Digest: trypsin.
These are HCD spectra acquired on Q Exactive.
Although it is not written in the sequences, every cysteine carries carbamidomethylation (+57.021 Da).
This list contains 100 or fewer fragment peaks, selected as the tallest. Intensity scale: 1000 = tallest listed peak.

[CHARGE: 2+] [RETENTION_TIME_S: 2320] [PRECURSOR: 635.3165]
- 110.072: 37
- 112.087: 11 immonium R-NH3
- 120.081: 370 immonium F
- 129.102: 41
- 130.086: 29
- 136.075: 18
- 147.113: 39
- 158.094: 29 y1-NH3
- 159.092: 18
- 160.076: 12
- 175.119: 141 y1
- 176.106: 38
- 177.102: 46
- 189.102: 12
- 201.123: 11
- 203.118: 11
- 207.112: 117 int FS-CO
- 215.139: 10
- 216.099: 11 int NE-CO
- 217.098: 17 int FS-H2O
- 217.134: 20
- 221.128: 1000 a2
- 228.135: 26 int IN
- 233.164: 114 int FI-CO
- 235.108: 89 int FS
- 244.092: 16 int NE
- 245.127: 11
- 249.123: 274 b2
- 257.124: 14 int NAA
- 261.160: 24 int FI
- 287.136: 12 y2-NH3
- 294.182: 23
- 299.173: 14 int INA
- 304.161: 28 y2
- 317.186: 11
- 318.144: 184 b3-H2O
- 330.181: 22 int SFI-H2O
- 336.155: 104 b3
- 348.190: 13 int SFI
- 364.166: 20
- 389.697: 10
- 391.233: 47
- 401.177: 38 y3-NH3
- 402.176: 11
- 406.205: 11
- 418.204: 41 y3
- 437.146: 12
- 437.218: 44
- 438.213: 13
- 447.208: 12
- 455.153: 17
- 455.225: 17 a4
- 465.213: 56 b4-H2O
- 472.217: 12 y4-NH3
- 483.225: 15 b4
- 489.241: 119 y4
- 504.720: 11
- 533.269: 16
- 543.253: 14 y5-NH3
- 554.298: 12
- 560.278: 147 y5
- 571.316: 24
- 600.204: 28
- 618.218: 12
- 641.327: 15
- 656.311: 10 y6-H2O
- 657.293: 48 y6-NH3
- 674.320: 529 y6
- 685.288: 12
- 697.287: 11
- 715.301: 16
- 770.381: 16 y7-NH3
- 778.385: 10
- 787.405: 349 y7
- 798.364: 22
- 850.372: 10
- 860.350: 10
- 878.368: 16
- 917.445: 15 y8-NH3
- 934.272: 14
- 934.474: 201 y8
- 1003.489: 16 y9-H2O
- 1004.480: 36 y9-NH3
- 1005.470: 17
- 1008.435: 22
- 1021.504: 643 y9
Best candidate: TFSFINAANER
ID confidence: 99%
Modifications: none; Formula: C56H84N16O18; Intensity explained: 85%; Backbone bonds with an ion: 9 of 10; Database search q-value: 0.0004; Neutral mass: 1268.618 Da